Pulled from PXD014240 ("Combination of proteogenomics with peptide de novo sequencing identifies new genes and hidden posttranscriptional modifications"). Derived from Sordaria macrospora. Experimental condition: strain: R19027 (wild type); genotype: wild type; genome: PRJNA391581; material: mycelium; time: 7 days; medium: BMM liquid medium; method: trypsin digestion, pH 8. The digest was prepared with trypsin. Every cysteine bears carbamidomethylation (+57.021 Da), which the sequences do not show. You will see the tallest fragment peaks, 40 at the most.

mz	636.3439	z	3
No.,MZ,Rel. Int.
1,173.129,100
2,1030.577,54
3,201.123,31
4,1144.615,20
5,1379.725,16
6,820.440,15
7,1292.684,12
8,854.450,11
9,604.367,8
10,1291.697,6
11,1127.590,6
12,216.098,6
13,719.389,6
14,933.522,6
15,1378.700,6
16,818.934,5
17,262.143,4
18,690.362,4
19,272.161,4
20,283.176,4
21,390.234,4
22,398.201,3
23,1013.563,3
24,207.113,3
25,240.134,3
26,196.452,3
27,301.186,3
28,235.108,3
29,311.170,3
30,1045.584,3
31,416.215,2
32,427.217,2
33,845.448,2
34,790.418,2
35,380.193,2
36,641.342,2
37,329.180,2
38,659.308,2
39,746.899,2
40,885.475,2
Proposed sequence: SIAGSLSFNPLTDTLKDK
Confidence: firm, 99%
Modified residues: none
Formula: C84H139N21O29
Precursor mass error: +2.7 ppm
Matched intensity: 81%
Protein: Aconitate hydratase, mitochondrial (SMACR_03518, A0A8S9A201)
Position in protein: 487-504
Species: Sordaria macrospora
Neutral mass: 1906.010 Da
Peptide ends: one end was not made by the enzyme
Residues the ladder does not order: S1-I2, T14-L15, D17-K18
Peak labels: a(2) 173.129; y(9) 1030.577; b(2) 201.123; y(10) 1144.615; y(7) 820.440; y(5) 604.367; y(11) 1291.697; y(10)-NH3 1127.590; int AGS 216.098; y(6) 719.389; y(8) 933.522; y(12) 1378.700; y(2) 262.143; b(3) 272.161; y(3) 390.234; b(5)-H2O 398.201; y(9)-NH3 1013.563; int SF-CO 207.113; a(4) 301.186; int SF 235.108; b(4)-H2O 311.170; b(5) 416.215; int PLTD 427.217; y(16)-NH3(2+) 845.448; b(4) 329.180